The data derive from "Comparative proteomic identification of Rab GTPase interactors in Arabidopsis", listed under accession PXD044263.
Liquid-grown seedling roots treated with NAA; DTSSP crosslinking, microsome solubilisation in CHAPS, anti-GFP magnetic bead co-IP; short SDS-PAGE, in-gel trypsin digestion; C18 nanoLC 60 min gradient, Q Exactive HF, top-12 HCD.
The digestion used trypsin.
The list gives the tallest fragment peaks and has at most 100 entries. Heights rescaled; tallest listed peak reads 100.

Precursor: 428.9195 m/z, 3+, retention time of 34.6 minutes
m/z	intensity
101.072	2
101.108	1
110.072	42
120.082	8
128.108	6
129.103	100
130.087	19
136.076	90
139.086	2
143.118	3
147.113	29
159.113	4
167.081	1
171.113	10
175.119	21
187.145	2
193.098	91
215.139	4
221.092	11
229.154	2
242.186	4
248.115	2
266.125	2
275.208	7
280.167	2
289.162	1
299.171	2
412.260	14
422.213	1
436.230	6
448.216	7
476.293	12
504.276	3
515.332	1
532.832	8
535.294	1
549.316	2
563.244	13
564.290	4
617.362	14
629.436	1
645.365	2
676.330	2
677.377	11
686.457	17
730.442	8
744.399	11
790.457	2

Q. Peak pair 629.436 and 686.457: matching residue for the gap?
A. It works out to 57.021, which fits glycine (G) (residue mass 57.021).

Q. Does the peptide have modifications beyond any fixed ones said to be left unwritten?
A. Negative.

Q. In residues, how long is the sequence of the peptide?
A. 13 residues long.

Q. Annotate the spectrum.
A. 101.11: imm. K; 110.07: imm. H; 129.10: y1-18; 130.09: y1-17; 136.08: imm. Y; 143.12: internal-IG-28; 147.11: y1; 171.11: internal-IG; 193.10: a2; 221.09: b2; 242.19: internal-LK; 266.13: internal-GAH; 275.21: y2; 299.17: internal-GVAA; 412.26: y8(2+); 476.29: y10(2+); 532.83: y11(2+); 629.44: y6; 686.46: y7

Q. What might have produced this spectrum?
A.
- GYIGAHGVAALKK [very strong]